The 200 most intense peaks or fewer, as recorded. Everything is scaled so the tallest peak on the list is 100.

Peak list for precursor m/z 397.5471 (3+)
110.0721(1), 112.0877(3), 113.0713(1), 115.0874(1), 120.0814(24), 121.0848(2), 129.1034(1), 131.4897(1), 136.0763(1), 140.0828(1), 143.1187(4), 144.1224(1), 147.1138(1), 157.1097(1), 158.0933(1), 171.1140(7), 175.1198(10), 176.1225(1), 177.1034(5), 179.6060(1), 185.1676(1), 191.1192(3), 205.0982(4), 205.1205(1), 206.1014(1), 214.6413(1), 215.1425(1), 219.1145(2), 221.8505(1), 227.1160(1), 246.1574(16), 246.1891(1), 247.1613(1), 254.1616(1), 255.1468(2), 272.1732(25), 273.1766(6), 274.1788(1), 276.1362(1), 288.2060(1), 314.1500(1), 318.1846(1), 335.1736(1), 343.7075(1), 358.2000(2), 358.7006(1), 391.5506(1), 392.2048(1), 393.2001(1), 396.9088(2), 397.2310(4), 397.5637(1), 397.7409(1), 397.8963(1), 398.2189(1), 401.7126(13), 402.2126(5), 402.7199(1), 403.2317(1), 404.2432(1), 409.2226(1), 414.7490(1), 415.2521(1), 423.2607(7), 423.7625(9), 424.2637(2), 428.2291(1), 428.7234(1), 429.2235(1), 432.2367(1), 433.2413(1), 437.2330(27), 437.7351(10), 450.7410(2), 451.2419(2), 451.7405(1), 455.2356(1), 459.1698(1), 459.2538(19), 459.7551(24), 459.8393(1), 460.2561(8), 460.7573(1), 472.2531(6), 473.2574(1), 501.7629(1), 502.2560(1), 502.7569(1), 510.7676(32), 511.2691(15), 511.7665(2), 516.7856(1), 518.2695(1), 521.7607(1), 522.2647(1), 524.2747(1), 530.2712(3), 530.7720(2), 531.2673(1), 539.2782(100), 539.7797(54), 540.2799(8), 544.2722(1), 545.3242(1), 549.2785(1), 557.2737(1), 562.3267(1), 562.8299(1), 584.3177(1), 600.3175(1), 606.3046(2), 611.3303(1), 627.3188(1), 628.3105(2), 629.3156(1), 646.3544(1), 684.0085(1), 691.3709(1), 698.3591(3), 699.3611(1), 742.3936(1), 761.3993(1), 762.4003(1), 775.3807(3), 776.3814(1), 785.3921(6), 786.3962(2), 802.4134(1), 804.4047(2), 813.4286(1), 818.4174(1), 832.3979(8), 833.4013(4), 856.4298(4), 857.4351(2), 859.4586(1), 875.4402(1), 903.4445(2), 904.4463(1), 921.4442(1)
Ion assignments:
  175.12 y1 +R
  246.16 y2 +A
  472.25 y4 +PE
  358.20 y6^2+ +SR
  802.41 y7 +S
  401.71 y7^2+
  437.23 y8^2+ +A
  510.77 y9^2+ +F
  539.28 y10^2+ +G
  171.11 b2 +LG
  318.18 b3 +F
  157.11 y1-H2O
  158.09 y1-NH3
  611.33 y5-NH3
  698.36 y6-NH3
  785.39 y7-NH3
  393.20 y7-NH3^2+
  856.43 y8-NH3
  428.23 y8-H2O^2+
  428.72 y8-NH3^2+
  501.76 y9-H2O^2+
  502.26 y9-NH3^2+
  530.27 y10-H2O^2+
  143.12 a2
  391.55 prec-H2O^3+
  177.10 GF-CO internal
  191.12 FA-CO internal
  205.10 GF internal
  219.11 FA internal
  254.16 RP internal
  276.14 GFA internal
  402.21 ASSR internal
  112.09 R-NH3 immonium
  120.08 F immonium
  121.08 F immonium isotope
  144.12 a2 isotope
  176.12 y1 isotope
  206.10 GF internal isotope
  247.16 y2 isotope
  358.70 y6^2+ isotope
  429.22 y8-NH3^2+ isotope
  437.74 y8^2+ isotope
  473.26 y4 isotope
  502.76 y9-NH3^2+ isotope
  511.27 y9^2+ isotope
  511.77 y9^2+ 2nd isotope
  530.77 y10-H2O^2+ isotope
  539.78 y10^2+ isotope
  540.28 y10^2+ 2nd isotope
  699.36 y6-NH3 isotope
  786.40 y7-NH3 isotope
  857.44 y8-NH3 isotope
Match: LGFASSRPEAR, probability 90%
Mods: none; Chemical formula: C51H83N17O16; Theoretical neutral mass: 1189.6204 Da; Precursor error: -0.8 ppm; Explained intensity: 68%; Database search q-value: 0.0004; Precursor neutral mass: 1189.619 Da; Order not shown by the fragments: S6-R7, P8-E9

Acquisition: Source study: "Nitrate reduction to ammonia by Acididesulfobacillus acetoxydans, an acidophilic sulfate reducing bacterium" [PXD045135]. Organism of origin: Acididesulfobacillus acetoxydans. Conditions of this sample: strain: DSM 29876; material: cells; medium: anoxic basal medium with glycerol and yeast extract; time: mid-exponential phase; treatment: sulfate as electron acceptor (20 mM sulfate). Proteins were subjected to digestion with trypsin. Instrument: Orbitrap Exploris 480, HCD.